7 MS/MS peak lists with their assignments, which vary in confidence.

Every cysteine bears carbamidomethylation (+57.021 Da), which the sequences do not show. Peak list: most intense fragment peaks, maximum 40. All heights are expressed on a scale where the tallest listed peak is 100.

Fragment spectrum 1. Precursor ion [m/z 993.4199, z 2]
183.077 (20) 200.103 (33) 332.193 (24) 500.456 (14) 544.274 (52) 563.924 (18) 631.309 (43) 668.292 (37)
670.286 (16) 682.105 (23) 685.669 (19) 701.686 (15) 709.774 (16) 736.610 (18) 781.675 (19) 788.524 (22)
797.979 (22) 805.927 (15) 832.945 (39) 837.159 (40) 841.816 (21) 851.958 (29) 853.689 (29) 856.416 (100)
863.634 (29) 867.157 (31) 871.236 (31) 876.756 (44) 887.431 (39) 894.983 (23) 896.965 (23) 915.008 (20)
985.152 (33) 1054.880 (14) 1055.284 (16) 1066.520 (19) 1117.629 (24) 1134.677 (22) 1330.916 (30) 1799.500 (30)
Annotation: 183.08 b2-17, 200.10 b2, 332.19 y3, 544.27 y5, 631.31 y6, 856.42 y8
Peptide matches:
* AQQGDGGEEEEPQSPDGQK (90%)
Modified residues: none
Precursor mass error: +0.3 ppm

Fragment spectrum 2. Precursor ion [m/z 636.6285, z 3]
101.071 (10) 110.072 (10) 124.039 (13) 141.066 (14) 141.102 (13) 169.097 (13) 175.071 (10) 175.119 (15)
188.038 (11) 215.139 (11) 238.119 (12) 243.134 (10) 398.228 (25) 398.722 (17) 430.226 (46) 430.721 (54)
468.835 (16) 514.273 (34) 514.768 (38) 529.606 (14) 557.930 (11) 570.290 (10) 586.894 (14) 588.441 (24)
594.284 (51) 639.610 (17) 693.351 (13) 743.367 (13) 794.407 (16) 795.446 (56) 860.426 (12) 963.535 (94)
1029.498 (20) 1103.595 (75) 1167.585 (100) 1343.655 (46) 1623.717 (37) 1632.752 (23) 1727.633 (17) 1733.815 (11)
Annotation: 101.07 immonium Q, 110.07 immonium H, 175.07 b2, 175.12 y1, 594.28 y6, 693.35 y7, 794.41 y8, 1632.75 y16, 1733.82 y17
Peptide matches:
* SSTSGENHSQVTVSSASSR (90%)
Modified residues: none
Precursor mass error: +1.0 ppm

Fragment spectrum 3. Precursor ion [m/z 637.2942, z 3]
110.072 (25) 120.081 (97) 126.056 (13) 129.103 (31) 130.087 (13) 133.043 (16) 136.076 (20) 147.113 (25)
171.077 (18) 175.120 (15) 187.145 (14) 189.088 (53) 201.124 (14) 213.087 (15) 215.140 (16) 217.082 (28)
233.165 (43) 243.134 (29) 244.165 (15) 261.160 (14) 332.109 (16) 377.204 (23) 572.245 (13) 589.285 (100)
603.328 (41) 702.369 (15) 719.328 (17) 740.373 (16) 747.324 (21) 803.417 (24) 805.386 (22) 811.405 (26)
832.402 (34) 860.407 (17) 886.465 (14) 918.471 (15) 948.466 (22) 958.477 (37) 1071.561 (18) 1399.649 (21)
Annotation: 110.07 immonium H, 120.08 immonium F, 129.10 y1-18, 130.09 y1-17, 147.11 y1, 189.09 a2, 217.08 b2, 332.11 b3, 740.37 y6, 811.41 y7, 958.48 y8, 1071.56 y9
Peptide matches:
* SEDAASFMLFAAQHEQK (90%)
Modified residues: none
Precursor mass error: -3.6 ppm

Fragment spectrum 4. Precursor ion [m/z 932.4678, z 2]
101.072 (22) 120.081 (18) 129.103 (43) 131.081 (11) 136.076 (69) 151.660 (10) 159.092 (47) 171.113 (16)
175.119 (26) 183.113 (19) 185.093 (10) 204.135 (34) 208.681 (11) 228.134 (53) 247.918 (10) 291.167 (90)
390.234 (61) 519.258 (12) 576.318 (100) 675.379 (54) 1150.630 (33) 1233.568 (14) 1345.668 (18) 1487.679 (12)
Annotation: 101.07 immonium Q, 129.10 y1-18, 136.08 immonium Y, 159.09 immonium W, 171.11 internal-GI, 204.14 y2, 228.13 b3, 291.17 y3, 390.23 y4, 519.26 b5, 576.32 y5, 675.38 y6, 1345.67 y12
Peptide matches:
* GGIQYLDDNNVVWVSGK (90%)
Modified residues: none
Precursor mass error: +2.6 ppm

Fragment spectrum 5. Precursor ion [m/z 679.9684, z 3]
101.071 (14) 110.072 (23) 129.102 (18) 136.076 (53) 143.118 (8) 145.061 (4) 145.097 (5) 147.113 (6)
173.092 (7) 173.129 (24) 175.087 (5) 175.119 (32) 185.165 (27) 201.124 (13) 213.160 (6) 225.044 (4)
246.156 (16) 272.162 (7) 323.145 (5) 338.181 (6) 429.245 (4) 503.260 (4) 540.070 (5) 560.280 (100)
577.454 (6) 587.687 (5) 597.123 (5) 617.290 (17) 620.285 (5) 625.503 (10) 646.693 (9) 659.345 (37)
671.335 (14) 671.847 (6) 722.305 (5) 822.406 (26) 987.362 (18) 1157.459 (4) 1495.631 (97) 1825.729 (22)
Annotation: 136.08 immonium Y, 175.12 y1, 185.17 a2, 213.16 b2, 671.34 y6-18, 1495.63 y13, 1825.73 y17
Peptide matches:
* LVGASDPSYPSCDDDAGRR (60%)
* none of these (40%)

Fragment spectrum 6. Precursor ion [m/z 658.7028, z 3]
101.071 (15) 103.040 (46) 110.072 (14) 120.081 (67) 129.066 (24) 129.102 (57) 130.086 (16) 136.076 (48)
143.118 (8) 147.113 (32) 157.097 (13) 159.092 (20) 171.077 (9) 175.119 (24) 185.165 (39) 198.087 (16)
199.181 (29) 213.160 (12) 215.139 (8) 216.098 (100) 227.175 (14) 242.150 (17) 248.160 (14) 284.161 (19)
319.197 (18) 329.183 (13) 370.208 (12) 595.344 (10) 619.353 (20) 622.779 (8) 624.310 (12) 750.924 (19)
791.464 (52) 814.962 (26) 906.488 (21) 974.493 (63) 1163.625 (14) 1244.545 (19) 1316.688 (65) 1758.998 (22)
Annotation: 101.07 immonium Q, 129.10 y1-18, 130.09 y1-17, 136.08 immonium Y, 147.11 y1, 198.09 b2-18, 216.10 b2, 248.16 y2, 319.20 y3, 329.18 b3, 370.21 internal-IQQ, 595.34 y5, 750.92 y13-17^2, 791.46 y7, 906.49 y8, 1163.63 y10, 1759.00 y15
Peptide matches:
* TNIQQLIEKDPVYIATK (99%)
Modified residues: none
Precursor mass error: +1.6 ppm

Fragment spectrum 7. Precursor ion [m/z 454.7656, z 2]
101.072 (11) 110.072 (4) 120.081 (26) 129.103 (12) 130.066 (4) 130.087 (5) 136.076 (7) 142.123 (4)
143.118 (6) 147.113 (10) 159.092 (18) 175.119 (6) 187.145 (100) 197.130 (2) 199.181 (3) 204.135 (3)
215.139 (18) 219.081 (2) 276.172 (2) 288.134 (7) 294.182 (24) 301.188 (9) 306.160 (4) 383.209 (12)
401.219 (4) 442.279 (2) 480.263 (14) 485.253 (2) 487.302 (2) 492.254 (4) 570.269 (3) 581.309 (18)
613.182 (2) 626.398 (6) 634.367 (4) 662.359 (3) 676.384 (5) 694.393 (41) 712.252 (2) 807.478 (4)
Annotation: 120.08 immonium F, 129.10 y1-18, 130.09 y1-17, 147.11 y1, 159.09 immonium W, 187.15 a2, 197.13 b2-18, 215.14 b2, 276.17 y2-18, 288.13 internal-TW, 294.18 y2, 383.21 internal-LTW-18, 401.22 internal-LTW, 480.26 y3, 581.31 y4, 676.38 y5-18, 694.39 y5, 807.48 y6
Peptide matches:
* TLLTWFK (99%)
Modified residues: none
Precursor mass error: -0.1 ppm

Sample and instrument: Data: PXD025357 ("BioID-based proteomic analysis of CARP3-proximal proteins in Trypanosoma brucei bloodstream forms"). Species: Trypanosoma brucei. Proteolysis: trypsin. Instrument for these spectra: Q Exactive. Note that fragments of known charge are reported as if singly charged.